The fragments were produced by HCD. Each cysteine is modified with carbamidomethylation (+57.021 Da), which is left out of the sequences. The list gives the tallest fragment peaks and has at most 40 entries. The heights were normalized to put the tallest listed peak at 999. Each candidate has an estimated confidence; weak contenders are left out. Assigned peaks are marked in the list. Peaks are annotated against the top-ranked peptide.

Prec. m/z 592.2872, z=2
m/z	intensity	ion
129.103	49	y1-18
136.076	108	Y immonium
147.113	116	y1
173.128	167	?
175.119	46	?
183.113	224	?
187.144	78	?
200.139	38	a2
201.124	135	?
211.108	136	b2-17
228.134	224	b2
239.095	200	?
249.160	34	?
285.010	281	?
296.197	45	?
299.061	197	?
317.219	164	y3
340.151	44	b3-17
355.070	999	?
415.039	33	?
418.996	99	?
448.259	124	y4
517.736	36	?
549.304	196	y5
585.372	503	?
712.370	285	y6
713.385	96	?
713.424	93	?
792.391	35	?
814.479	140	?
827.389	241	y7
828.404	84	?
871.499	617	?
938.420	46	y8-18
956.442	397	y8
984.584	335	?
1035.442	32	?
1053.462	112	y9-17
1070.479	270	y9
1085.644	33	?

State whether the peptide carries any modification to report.
No modification to report.

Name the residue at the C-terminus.
The residue is lysine (K).

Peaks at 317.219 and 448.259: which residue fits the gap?
The residue matching the gap of 131.040 is methionine (M), residue mass 131.040.

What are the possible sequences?
1) LNEDYTMGLK [99%]